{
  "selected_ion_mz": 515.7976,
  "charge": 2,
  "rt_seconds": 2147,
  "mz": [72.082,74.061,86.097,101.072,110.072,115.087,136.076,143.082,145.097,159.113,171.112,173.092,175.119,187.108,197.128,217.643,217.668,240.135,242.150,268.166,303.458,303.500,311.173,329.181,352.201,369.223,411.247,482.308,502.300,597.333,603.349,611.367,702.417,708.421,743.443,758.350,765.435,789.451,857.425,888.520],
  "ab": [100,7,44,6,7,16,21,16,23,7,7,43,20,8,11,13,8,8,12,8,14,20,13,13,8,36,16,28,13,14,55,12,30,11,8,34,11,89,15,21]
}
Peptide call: AAVSVTVVER 99%
PTMs: none
Theoretical neutral mass: 1029.5819 Da
Error: -1.2 ppm
Matched intensity: 50%
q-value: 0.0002
Fragment assignments: {"y(1)": 175.119, "y(4)": 502.300, "y(5)": 603.349, "y(6)": 702.417, "y(7)": 789.451, "y(8)": 888.520, "b(2)": 143.082, "b(3)": 242.150, "b(4)": 329.181, "b(4)-H2O": 311.173, "a(2)": 115.087, "internal-VS-CO": 159.113, "internal-AV": 171.112, "internal-VS": 187.108, "Imm-V": 72.082, "Imm-T": 74.061}

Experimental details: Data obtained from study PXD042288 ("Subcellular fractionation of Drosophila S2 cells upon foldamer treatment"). Taxonomy: Drosophila melanogaster. Experimental condition: material: cultured cells; medium: Schneider's Drosophila medium; time: 48 h. The digestion used trypsin. Data were collected with HCD fragmentation on Q Exactive HF.